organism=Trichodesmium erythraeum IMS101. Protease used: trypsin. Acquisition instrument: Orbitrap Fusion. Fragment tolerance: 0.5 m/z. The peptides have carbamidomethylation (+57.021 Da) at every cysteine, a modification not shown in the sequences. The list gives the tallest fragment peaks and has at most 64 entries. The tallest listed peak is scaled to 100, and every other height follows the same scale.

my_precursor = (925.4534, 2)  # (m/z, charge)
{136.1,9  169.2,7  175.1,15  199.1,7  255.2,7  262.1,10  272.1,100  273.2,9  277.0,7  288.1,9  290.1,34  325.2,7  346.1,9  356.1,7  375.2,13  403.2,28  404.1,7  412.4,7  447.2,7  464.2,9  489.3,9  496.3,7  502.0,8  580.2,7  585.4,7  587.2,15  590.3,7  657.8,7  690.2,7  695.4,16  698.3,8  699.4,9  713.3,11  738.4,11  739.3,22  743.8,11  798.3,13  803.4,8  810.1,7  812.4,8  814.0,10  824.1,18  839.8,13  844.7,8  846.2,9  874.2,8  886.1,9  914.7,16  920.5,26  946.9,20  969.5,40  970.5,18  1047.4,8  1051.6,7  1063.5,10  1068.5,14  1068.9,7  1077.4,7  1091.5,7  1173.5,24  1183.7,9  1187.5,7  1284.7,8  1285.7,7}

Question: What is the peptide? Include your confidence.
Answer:
- CEIYTDVPGILTTDPR [high]

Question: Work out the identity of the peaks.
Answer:
136.1 → imm. Y
175.1 → y1
255.2 → y2-17
262.1 → a2
272.1 → y2
290.1 → b2
375.2 → a3
403.2 → b3
404.1 → b3 isotope
969.5 → y9
970.5 → y9 isotope
1051.6 → y10-17
1068.5 → y10
1183.7 → y11
1284.7 → y12
1285.7 → y12 isotope

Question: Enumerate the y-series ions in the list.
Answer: y1, y2, y9, y10, y11 and y12.

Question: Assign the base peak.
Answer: m/z 272.1 is due to y2, that is, the last 2 residues (PR), charge 1+.